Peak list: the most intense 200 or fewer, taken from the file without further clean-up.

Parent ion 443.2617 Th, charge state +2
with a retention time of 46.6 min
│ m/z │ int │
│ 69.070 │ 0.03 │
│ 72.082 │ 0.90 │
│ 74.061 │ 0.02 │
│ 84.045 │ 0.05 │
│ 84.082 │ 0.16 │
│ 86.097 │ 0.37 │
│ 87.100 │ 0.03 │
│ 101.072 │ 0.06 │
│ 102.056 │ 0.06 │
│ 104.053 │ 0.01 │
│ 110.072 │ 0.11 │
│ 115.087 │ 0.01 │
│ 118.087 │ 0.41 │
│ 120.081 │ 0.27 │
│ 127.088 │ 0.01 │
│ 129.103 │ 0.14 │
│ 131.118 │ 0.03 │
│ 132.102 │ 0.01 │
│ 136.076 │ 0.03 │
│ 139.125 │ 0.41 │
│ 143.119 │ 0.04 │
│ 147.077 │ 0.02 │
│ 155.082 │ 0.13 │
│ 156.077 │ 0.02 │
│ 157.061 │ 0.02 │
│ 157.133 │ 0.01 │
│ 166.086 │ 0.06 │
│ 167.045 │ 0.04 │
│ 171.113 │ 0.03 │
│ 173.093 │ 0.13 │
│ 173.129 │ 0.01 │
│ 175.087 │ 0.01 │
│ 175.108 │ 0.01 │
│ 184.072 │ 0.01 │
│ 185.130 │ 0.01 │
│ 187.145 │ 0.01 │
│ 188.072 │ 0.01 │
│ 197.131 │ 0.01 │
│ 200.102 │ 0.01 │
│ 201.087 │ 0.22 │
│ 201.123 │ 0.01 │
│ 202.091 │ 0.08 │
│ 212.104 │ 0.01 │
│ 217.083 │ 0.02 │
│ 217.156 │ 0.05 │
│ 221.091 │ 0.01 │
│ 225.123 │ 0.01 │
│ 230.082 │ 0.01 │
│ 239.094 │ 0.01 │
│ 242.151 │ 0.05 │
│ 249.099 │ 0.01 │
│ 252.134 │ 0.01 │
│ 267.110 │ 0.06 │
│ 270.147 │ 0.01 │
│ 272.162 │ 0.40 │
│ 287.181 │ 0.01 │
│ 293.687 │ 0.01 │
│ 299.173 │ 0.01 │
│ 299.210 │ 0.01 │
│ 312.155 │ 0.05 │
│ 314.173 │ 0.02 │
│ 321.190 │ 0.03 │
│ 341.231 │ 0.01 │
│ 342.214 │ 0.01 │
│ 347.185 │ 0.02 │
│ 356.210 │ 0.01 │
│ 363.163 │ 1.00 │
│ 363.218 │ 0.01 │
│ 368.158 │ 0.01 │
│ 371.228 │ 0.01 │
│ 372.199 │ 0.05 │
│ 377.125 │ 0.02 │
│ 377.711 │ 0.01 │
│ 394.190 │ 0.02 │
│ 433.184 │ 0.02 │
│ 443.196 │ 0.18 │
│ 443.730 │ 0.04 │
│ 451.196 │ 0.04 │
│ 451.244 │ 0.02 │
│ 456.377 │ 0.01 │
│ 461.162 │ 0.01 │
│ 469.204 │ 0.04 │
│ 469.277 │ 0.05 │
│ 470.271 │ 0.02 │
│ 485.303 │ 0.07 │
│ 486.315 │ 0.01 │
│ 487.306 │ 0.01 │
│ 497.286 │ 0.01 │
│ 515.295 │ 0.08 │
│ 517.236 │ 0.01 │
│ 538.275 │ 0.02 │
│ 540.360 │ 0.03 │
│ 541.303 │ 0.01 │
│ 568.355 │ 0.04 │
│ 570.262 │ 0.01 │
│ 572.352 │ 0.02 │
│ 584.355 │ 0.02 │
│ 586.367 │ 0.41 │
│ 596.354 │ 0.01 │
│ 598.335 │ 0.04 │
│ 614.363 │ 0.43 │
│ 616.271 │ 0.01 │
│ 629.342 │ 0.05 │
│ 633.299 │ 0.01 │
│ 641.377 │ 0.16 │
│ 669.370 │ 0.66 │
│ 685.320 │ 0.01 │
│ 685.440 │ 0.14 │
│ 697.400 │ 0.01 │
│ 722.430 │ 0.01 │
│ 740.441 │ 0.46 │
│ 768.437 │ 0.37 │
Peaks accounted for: 118.087: y1; 217.156: y2; 572.352: y6; 685.440: y7; 201.087: b2; 314.173: b3; 470.271: b4; 541.303: b5; 598.335: b6; 669.370: b7; 768.437: b8; 173.093: a2; 641.377: a7; 740.441: a8; 200.102: int. AGA; 299.173: int. AGAV; 341.231: int. LRA; 72.082: immonium V; 84.045: immonium E-H2O; 86.097: immonium L/I; 102.056: immonium E; 87.100: immonium L/I M+1; 202.091: b2 M+1
Candidate: AELRAGAVV
Reliability: 99%
Mass error: +1.0 ppm; Matched intensity: 44%; Backbone bonds with an ion: 7 of 8; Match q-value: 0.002; Protein: Threonylcarbamoyl-AMP synthase (YRDC, Q86U90); Position in protein: 75-83; Order taken from the database: A1-E2

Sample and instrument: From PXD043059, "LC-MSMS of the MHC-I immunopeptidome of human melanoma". The biological source of the sample is Homo sapiens. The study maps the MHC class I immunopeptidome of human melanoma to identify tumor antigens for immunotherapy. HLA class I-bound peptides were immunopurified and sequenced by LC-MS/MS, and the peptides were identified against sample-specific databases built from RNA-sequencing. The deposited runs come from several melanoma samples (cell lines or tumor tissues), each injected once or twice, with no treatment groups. Experimental condition: extract: MHC class I immunoprecipitated peptides. Was there a digestion step? No, the peptides were measured without protease treatment. Mass spectrometer: orbitrap.